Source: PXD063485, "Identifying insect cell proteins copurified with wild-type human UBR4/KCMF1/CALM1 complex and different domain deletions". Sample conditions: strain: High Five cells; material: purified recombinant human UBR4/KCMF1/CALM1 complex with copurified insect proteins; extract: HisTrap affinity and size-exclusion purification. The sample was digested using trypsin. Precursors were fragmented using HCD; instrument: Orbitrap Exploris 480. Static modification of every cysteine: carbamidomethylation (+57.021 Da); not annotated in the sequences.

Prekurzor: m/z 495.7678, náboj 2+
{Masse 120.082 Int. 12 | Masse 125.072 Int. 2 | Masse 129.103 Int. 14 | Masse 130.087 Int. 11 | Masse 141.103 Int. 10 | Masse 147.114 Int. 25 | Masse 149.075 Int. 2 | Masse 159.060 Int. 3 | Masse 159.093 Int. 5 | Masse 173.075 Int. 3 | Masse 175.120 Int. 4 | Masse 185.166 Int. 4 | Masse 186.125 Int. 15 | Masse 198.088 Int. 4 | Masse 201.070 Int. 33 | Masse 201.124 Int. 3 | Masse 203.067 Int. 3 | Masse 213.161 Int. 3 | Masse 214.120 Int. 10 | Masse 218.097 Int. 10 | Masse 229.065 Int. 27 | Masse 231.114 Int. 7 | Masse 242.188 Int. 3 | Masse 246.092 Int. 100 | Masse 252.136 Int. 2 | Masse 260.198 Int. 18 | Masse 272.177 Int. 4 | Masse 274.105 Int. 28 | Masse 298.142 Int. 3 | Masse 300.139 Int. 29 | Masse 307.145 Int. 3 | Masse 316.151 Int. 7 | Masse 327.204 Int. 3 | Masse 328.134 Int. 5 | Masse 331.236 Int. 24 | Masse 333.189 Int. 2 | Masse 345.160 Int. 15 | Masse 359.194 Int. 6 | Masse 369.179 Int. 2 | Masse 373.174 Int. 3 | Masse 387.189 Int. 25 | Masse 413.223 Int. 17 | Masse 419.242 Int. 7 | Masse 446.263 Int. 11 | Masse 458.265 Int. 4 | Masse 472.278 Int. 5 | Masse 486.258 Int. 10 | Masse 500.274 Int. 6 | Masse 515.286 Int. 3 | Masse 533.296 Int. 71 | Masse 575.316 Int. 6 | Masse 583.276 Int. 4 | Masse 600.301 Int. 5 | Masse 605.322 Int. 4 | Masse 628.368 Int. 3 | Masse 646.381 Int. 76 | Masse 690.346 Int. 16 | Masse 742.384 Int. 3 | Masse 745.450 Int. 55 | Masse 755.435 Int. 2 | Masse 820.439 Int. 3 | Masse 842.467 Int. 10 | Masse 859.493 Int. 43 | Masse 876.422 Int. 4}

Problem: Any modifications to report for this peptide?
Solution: No modification to report.

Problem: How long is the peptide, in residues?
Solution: Residues: 9.

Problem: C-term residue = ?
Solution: Residue: lysine (K).

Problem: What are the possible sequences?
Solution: MNVLSDALK (99%)

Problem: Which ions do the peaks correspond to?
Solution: b2 = 246.092; y6 = 646.381; y5 = 533.296; y7 = 745.450; y8 = 859.493; internal SDA = 274.105; b2-NH3 = 229.065; internal LSDA = 387.189; y1 = 147.114; y3 = 331.236; y2 = 260.198; b3 = 345.160; internal NV-CO = 186.125; y1-H2O = 129.103; y4 = 446.263; y1-NH3 = 130.087; internal NV = 214.120; y8-NH3 = 842.467; a2 = 218.097; internal LSD = 316.151; b3-NH3 = 328.134; internal VL-CO = 185.166; internal NVL = 327.204; internal SD = 203.067; internal VL = 213.161; y5-H2O = 515.286; internal LS = 201.124; y2-H2O = 242.188; y6-H2O = 628.368; internal LSD-H2O = 298.142

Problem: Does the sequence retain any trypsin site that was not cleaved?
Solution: None.